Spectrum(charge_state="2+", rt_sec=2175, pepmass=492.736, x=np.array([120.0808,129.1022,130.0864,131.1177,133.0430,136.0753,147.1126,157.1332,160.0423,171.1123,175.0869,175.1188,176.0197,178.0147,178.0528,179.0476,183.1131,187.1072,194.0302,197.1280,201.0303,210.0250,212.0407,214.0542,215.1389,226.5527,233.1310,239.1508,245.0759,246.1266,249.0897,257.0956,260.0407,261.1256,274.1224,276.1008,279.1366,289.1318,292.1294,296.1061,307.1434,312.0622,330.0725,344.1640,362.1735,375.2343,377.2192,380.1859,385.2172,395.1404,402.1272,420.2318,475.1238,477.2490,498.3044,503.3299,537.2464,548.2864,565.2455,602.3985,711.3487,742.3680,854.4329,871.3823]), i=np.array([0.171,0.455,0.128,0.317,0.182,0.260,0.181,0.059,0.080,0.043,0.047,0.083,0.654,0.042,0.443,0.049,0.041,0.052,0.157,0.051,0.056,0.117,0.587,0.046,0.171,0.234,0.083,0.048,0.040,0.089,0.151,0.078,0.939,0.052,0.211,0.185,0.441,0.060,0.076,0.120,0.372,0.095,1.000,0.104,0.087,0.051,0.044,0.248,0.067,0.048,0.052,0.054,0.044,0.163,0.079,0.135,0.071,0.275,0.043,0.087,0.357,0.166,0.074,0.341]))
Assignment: IC[Carbamidomethyl]YAGLC[Carbamidomethyl]K
Assignment confidence: 0.99
Formula: C42H69N11O12S2
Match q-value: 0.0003
Protein: NADH:ubiquinone oxidoreductase, NADH-binding (51 kD) subunit (Ferpe_1116, H9UCH4)
Species: Fervidobacterium pennivorans
Measured neutral mass: 983.457 Da
Residues the ladder does not order: none
Interpreted peaks:
mz,ion
129.1022,y1-H2O+
130.0864,y1-NH3+
133.0430,imm C(cam)
136.0753,imm Y
147.1126,y1+
246.1266,a2+
274.1224,b2+
289.1318,y2-H2O+
292.1294,int(YAG)
307.1434,y2+
395.1404,int(C[Carbamidomethyl]YA)
420.2318,y3+
477.2490,y4+
537.2464,a5+
548.2864,y5+
565.2455,b5+
711.3487,y6+
871.3823,y7+
Probably co-isolated: VRELEDEVSRLK/3 at m/z 491.61, with b3+ 385.2172, b4+ 498.3044, y4+ 503.3299, y5+ 602.3985, b6+ 742.3680

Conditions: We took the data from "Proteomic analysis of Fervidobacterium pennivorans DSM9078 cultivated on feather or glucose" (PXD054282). Source organism: Fervidobacterium pennivorans DSM 9078. Experimental condition: strain: DSM 9078; genome: CP003260. The digestion used trypsin. Run on Orbitrap Exploris 480.